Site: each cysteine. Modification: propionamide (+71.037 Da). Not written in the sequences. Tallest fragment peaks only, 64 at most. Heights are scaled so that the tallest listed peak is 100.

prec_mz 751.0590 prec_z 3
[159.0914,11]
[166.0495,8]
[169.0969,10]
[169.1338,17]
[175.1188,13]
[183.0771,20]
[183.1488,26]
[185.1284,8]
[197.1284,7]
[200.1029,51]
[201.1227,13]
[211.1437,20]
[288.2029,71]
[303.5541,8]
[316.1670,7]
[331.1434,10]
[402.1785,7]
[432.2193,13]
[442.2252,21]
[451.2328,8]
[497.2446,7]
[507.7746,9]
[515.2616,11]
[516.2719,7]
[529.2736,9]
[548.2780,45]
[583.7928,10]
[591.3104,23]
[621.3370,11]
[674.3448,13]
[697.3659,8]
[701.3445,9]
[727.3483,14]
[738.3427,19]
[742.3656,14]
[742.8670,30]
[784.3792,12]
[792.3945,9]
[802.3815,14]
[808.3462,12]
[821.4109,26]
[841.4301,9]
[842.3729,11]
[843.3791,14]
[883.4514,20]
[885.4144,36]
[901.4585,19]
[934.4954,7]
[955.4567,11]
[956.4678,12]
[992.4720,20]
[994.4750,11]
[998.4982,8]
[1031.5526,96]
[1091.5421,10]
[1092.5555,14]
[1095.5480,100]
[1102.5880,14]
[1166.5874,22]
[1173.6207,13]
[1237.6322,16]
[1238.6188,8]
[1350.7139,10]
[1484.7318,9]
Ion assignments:
- 159.0914: imm W
- 169.0969: internal AP
- 175.1188: y1
- 183.0771: b2-17
- 183.1488: internal PL-28
- 185.1284: internal AL
- 200.1029: b2
- 201.1227: internal TV
- 211.1437: internal PL
- 288.2029: y2
- 316.1670: internal MAL
- 331.1434: b3
- 402.1785: b4
- 515.2616: b5
- 548.2780: y9^2
- 583.7928: y10^2
- 591.3104: y5
- 674.3448: y6-64
- 701.3445: b6
- 738.3427: y6
- 784.3792: b7-18
- 821.4109: y7-64
- 883.4514: b8-18
- 885.4144: y7
- 901.4585: b8
- 934.4954: y8-64
- 998.4982: y8
- 1031.5526: y9-64
- 1095.5480: y9
- 1102.5880: y10-64
- 1166.5874: y10
- 1173.6207: y11-64
- 1237.6322: y11
- 1350.7139: y12
Best candidate: AQMALWTVLAAPLFM(+15.99)STDLR - firm
PTMs: oxidation on M15 | Molecular formula: C102H163N25O28S2 | Theoretical neutral mass: 2250.1541 Da | Precursor error: +0.5 ppm | Explained intensity: 69% | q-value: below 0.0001 | Protein match: Alpha-N-acetylgalactosaminidase (NAGA, Q58DH9) | Protein's organism: Bos taurus | Neutral mass: 2250.155 Da | Order taken from the database: A1-Q2, T7-V8, S16-D18

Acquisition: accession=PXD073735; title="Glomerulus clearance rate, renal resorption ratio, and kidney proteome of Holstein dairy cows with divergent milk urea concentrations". The sample material stems from Bos taurus. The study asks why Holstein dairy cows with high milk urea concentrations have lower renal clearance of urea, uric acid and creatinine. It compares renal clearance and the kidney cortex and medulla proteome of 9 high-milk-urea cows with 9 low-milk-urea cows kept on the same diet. The sample: strain: German Holstein; material: kidney cortex and medulla; medium: total mixed ration, 15% crude protein. Cleaved with trypsin. Instrument: Q Exactive HF.